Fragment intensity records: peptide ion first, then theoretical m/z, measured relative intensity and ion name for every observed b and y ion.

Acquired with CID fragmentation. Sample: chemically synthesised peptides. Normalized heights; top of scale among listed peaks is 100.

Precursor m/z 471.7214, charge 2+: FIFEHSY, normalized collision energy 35
```text
182.081,2.0 [y1]
261.160,28.0 [b2]
269.113,1.0 [y2]
381.184,1.0 [b6++]
406.172,3.0 [y3]
408.228,3.0 [b3]
535.215,5.0 [y4]
674.330,1.0 [b5]
682.283,100.0 [y5]
761.362,2.0 [b6]
795.367,2.0 [y6]
```

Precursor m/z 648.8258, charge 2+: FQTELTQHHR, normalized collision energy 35
```text
276.134,26.0 [b2]
312.178,37.0 [y2]
339.675,2.0 [y5++]
377.182,8.0 [b3]
396.217,2.0 [y6++]
449.237,45.0 [y3]
460.738,5.0 [y7++]
493.241,3.0 [b8++]
506.225,9.0 [b4]
511.262,68.0 [y8++]
561.770,3.0 [b9++]
575.292,12.0 [y9++]
577.295,31.0 [y4]
619.309,22.0 [b5]
678.343,62.0 [y5]
720.356,4.0 [b6]
791.427,46.0 [y6]
848.415,7.0 [b7]
920.470,37.0 [y7]
985.474,35.0 [b8]
1021.517,100.0 [y8]
1122.533,33.0 [b9]
1149.576,1.0 [y9]
```

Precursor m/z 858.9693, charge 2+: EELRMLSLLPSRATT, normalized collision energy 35
```text
528.278,2.4 [b4]
632.336,14.6 [y6]
713.398,9.8 [b12++]
729.927,100.0 [y13++]
745.420,7.3 [y7]
748.916,4.9 [b13++]
772.402,2.4 [b6]
794.448,19.5 [y14++]
799.440,24.4 [b14++]
945.536,9.8 [y9]
972.518,4.9 [b8]
1058.620,7.3 [y10]
1085.602,21.9 [b9]
1189.661,7.3 [y11]
```

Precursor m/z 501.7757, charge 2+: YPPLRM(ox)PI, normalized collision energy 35
```text
229.155,3.0 [y2]
261.123,25.0 [b2]
358.176,1.0 [b3]
371.718,26.0 [y6++]
420.244,58.0 [y7++]
436.228,3.0 [b7++]
471.260,2.0 [b4]
532.291,3.0 [y4]
627.361,1.0 [b5]
645.375,3.0 [y5]
742.428,100.0 [y6]
774.397,5.0 [b6]
```

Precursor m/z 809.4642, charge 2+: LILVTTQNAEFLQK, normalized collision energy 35
```text
275.171,5.0 [y2]
340.259,20.0 [b3]
388.255,16.0 [y3]
439.328,16.0 [b4]
535.324,41.0 [y4]
539.780,1.0 [y9++]
540.376,8.0 [b5]
590.304,6.0 [y10++]
639.838,10.0 [y11++]
641.423,6.0 [b6]
664.366,22.0 [y5]
696.380,42.0 [y12++]
735.404,18.0 [y6]
752.922,3.0 [y13++]
769.482,15.0 [b7]
849.446,40.0 [y7]
883.525,7.0 [b8]
954.562,11.0 [b9]
977.505,29.0 [y8]
1078.553,46.0 [y9]
1083.604,26.0 [b10]
1179.600,100.0 [y10]
1230.673,21.0 [b11]
1278.669,29.0 [y11]
1343.757,14.0 [b12]
1391.753,11.0 [y12]
1471.816,16.0 [b13]
```

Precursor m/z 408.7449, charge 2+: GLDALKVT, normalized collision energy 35
```text
120.066,9.0 [y1]
171.113,29.0 [b2]
219.134,14.0 [y2]
286.140,19.0 [b3]
299.682,1.0 [b6++]
323.692,5.0 [y6++]
347.229,18.0 [y3]
349.216,9.0 [b7++]
357.177,20.0 [b4]
380.234,4.0 [y7++]
460.313,30.0 [y4]
470.261,25.0 [b5]
531.350,25.0 [y5]
598.356,16.0 [b6]
646.377,100.0 [y6]
697.424,70.0 [b7]
```

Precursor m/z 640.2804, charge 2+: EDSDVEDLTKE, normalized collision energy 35
```text
245.077,12.5 [b2]
276.155,42.5 [y2]
332.109,6.2 [b3]
377.203,33.7 [y3]
417.216,2.5 [y7++]
447.136,5.0 [b4]
474.730,3.8 [y8++]
490.287,21.3 [y4]
518.246,15.0 [y9++]
546.204,27.5 [b5]
566.754,86.2 [b10++]
575.759,23.8 [y10++]
605.314,68.8 [y5]
675.247,20.0 [b6]
734.357,100.0 [y6]
790.274,10.0 [b7]
833.425,23.8 [y7]
903.358,18.8 [b8]
948.452,15.0 [y8]
1004.405,47.5 [b9]
1035.484,27.5 [y9]
1132.500,33.7 [b10]
1150.511,2.5 [y10]
```

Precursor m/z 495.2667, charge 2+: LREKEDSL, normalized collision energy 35
```text
219.134,16.0 [y2]
270.192,10.0 [b2]
328.690,3.0 [b5++]
334.161,2.0 [y3]
386.203,60.0 [b6++]
399.235,11.0 [b3]
429.719,56.0 [b7++]
438.725,100.0 [y7++]
463.203,17.0 [y4]
527.330,17.0 [b4]
591.298,4.0 [y5]
656.373,19.0 [b5]
720.341,6.0 [y6]
771.400,36.0 [b6]
858.432,3.0 [b7]
876.442,5.0 [y7]
```

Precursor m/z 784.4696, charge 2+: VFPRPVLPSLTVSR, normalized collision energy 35
```text
344.197,1.0 [b3]
462.267,2.0 [y4]
497.298,1.0 [b9++]
500.298,17.0 [b4]
534.824,4.0 [y10++]
575.351,2.0 [y5]
597.351,1.0 [b5]
604.364,10.0 [b11++]
612.875,1.0 [y11++]
653.898,1.0 [b12++]
661.401,38.0 [y12++]
696.419,4.0 [b6]
697.414,2.0 [b13++]
734.935,6.0 [y13++]
759.436,23.0 [y7]
809.503,16.0 [b7]
872.520,10.0 [y8]
906.556,2.0 [b8]
971.588,3.0 [y9]
993.588,3.0 [b9]
1068.641,100.0 [y10]
1106.672,6.0 [b10]
1207.720,6.0 [b11]
1306.788,7.0 [b12]
1393.820,9.0 [b13]
```

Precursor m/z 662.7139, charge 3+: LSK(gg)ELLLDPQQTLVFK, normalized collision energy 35
```text
294.181,6.0 [y2]
393.250,4.0 [y3]
399.740,3.0 [b6++]
443.261,2.0 [b3]
456.282,9.0 [b7++]
480.779,100.0 [y8++]
506.334,3.0 [y4]
513.795,21.0 [b8++]
538.293,37.0 [y9++]
562.322,1.0 [b9++]
572.304,5.0 [b4]
594.835,9.0 [y10++]
607.381,6.0 [y5]
626.351,13.0 [b10++]
651.377,11.0 [y11++]
685.388,8.0 [b5]
690.380,3.0 [b11++]
735.440,8.0 [y6]
740.904,2.0 [b12++]
772.440,3.0 [y13++]
797.446,3.0 [b13++]
798.472,22.0 [b6]
846.980,11.0 [b14++]
863.499,4.0 [y7]
893.509,8.0 [y14++]
911.556,15.0 [b7]
920.514,5.0 [b15++]
937.025,2.0 [y15++]
960.551,22.0 [y8]
1026.583,22.0 [b8]
1075.578,10.0 [y9]
1188.662,1.0 [y10]
```

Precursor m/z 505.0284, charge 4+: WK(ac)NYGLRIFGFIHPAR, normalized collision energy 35
```text
172.108,2.0 [y3++]
175.119,6.0 [y1]
240.638,9.0 [y4++]
246.156,1.0 [y2]
297.180,2.0 [y5++]
343.209,58.0 [y3]
353.203,1.0 [y9+++]
357.192,9.0 [b2]
358.535,5.0 [b8+++]
370.714,2.0 [y6++]
399.224,3.0 [y7++]
405.237,3.0 [y10+++]
426.565,1.0 [b10+++]
442.931,2.0 [y11+++]
461.938,16.0 [y12+++]
471.235,26.0 [b3]
472.759,5.0 [y8++]
480.268,21.0 [y4]
480.756,7.0 [b7++]
516.293,9.0 [y13+++]
529.301,3.0 [y9++]
537.298,1.0 [b8++]
554.307,100.0 [y14+++]
558.968,33.0 [b13+++]
591.319,3.0 [b14+++]
593.352,3.0 [y5]
607.351,3.0 [y10++]
610.832,25.0 [b9++]
611.009,75.0 [y15+++]
614.998,4.0 [b15+++]
634.298,3.0 [b4]
639.343,6.0 [b10++]
663.893,1.0 [y11++]
691.320,2.0 [b5]
692.404,7.0 [y12++]
712.877,15.0 [b11++]
769.419,10.0 [b12++]
773.936,3.0 [y13++]
797.442,3.0 [y7]
830.957,2.0 [y14++]
837.949,1.0 [b13++]
```

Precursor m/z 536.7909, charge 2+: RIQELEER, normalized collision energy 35
```text
175.119,22.0 [y1]
270.192,4.0 [b2]
304.162,89.0 [y2]
398.251,6.0 [b3]
402.198,2.0 [y6++]
433.204,2.0 [y3]
458.740,1.0 [y7++]
527.294,34.0 [b4]
546.288,13.0 [y4]
640.378,12.0 [b5]
675.331,2.0 [y5]
769.420,100.0 [b6]
803.389,6.0 [y6]
898.463,25.0 [b7]
916.473,13.0 [y7]
```